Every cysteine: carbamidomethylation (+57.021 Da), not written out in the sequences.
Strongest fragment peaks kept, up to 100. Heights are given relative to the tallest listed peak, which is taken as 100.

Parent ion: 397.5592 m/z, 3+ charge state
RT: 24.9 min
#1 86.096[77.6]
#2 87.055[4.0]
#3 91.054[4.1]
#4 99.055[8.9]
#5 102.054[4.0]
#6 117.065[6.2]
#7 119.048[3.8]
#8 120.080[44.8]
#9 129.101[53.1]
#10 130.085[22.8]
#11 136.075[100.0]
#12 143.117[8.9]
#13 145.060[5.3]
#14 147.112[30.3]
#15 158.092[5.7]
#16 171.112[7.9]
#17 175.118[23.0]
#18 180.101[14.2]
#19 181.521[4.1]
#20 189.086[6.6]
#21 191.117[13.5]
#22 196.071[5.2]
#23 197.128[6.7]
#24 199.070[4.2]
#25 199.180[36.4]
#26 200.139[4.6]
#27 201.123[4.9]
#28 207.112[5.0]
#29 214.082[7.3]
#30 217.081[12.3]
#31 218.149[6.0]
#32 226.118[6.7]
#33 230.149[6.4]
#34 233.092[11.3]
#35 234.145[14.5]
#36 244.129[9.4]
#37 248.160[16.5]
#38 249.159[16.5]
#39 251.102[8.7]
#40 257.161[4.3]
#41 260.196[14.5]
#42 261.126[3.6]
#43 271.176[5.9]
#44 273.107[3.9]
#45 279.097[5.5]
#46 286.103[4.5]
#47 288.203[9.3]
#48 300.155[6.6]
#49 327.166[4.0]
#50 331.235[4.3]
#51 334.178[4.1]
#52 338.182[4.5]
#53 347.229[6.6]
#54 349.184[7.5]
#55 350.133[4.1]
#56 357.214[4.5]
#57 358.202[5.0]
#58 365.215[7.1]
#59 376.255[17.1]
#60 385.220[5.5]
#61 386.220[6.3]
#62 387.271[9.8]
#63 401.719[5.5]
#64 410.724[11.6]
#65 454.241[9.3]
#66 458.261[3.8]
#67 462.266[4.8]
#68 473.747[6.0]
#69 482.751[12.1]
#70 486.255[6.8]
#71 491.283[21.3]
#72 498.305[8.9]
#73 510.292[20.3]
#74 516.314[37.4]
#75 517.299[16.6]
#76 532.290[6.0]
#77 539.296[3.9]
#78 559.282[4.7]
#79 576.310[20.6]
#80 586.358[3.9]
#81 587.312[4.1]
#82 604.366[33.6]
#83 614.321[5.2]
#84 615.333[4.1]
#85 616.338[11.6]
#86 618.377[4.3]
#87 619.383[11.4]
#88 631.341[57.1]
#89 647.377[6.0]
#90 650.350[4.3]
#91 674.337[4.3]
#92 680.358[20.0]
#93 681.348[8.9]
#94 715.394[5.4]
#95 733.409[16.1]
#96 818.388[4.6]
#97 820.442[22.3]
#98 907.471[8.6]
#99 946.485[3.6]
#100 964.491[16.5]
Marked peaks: 147.11 [y(1) +K] | 248.16 [y(2) +T] | 376.26 [y(3) +K] | 491.28 [y(4) +D] | 604.37 [y(5) +L] | 733.41 [y(6) +E] | 820.44 [y(7) +S] | 410.72 [y(7)(2+)] | 907.47 [y(8) +S] | 454.24 [y(8)(2+)] | 964.49 [y(9) +G] | 482.75 [y(9)(2+)] | 539.30 [y(10)(2+) +L] | 458.26 [b(5)] | 129.10 [y(1)-H2O] | 130.09 [y(1)-NH3] | 230.15 [y(2)-H2O] | 586.36 [y(5)-H2O] | 715.39 [y(6)-H2O] | 358.20 [y(6)-H2O(2+)] | 401.72 [y(7)-H2O(2+)] | 946.49 [y(9)-H2O] | 473.75 [y(9)-H2O(2+)] | 199.18 [a(2)] | 357.21 [LDK internal] | 486.26 [ELDK internal] | 86.10 [imm. L/I] | 102.05 [imm. E]
Proposed sequence: ILGSSELDKTK (high)
PTMs: none | Molecular formula: C51H91N13O19 | Calculated monoisotopic mass: 1189.6554 Da | Error: +0.3 ppm | Bonds covered: 10 of 10 | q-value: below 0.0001 | Source protein: VDE lipocalin domain-containing protein (KIW84_071368, A0A9D4VIM2) | Protein's organism: Pisum sativum | Neutral mass: 1189.656 Da

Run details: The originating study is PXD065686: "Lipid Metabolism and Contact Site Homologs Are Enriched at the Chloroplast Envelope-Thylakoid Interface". The sample material stems from Lathyrus oleraceus. Sample details: material: chloroplast membrane fraction; extract: sucrose gradient membrane fraction, in-gel tryptic digest. Protease: trypsin. Data were collected on Orbitrap Eclipse.